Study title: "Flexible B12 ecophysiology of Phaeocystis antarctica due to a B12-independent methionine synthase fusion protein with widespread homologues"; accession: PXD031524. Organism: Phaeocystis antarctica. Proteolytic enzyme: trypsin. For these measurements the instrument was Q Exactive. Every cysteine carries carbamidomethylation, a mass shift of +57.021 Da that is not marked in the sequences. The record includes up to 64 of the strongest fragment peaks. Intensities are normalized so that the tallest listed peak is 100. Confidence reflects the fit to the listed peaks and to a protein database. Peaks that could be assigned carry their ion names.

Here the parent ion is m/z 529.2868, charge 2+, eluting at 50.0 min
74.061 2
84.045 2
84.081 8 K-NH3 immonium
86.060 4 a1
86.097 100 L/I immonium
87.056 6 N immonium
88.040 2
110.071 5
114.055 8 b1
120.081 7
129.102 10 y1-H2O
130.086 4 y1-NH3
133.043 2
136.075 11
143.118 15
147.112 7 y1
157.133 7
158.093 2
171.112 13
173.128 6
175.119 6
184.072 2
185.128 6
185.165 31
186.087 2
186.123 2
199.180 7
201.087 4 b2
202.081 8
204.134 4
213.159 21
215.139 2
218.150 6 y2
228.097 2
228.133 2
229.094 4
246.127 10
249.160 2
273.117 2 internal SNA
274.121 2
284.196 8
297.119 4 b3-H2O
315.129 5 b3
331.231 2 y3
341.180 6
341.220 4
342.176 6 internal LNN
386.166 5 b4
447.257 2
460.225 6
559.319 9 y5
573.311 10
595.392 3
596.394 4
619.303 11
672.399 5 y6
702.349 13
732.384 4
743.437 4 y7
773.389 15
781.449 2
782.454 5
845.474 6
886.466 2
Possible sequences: {"(ac)-ASNALNNLAK": "99%"}
PTMs: acetylation on the N-terminus | Precursor mass error: +2.5 ppm | Share of listed intensity explained: 41% | Taxon: Phaeocystis antarctica | Neutral mass: 1056.559 Da
Probable co-eluting peptide: VIILGDSGVGK, charge 2, m/z 529.32; its peaks: y2 (204.134), b2 (213.159), y5 (447.257), y7 (619.303), y8 (732.384), y9 (845.474)